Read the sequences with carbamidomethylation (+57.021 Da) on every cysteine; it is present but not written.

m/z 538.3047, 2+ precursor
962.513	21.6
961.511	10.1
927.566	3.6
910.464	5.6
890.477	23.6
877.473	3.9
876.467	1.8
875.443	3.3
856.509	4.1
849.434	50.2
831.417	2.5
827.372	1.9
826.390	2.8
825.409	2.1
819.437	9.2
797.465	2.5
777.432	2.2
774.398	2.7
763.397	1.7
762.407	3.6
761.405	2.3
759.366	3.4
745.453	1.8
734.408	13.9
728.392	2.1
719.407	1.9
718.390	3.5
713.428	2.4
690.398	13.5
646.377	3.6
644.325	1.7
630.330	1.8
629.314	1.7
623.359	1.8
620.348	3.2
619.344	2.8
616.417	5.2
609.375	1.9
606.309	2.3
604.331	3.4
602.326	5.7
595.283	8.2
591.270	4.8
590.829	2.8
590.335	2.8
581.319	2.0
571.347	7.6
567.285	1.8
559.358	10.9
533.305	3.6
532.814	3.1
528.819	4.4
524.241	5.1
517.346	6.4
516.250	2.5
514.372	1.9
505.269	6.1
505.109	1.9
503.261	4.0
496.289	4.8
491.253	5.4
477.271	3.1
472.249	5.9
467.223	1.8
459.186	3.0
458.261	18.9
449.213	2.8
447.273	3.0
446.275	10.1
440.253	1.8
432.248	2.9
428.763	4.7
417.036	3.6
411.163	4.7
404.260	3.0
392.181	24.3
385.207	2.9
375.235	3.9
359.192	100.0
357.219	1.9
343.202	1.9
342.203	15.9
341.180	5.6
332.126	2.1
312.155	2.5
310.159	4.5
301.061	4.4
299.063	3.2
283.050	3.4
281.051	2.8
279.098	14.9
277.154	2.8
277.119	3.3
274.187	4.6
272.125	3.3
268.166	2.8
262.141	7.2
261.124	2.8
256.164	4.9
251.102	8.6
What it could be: {"LLDYIVPDK": "99%"}
Mods: none
Elemental formula: C51H82N10O15
Intensity explained: 45%
Cleavages seen: 7 of 8
Measured neutral mass: 1074.595 Da
Residues whose order the peaks leave open: D8-K9
What each peak is:
ion	m/z
y2	262.141
VPD internal	312.155
y3-H2O	341.180
b3	342.203
y3	359.192
LDY internal	392.181
y4-H2O	440.253
y4	458.261
a4	477.271
DYIV internal	491.253
b4	505.269
y5	571.347
y6	734.408
y7-H2O	831.417
y7	849.434
y8	962.513
Looks chimeric with: LAAEMLAISR [z=2] - b3 256.164, y3 375.235, b4 385.207, y4 446.275, b5 516.250, y5 559.358, y6 690.398, y7 819.437, y8 890.477, y9 961.511

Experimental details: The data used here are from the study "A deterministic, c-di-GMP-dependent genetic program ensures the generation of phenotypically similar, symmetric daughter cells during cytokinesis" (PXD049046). The sample originates from Myxococcus xanthus. Sample details: material: cells; treatment: biotin 100 µM and cephalexin 35 µg/ml; time: 4 h; medium: 1% CTT liquid medium; extract: streptavidin enrichment of biotinylated proteins, on-bead tryptic digest. Protease for the digest: trypsin. MS instrument: Orbitrap Exploris 480 | fragmentation: HCD.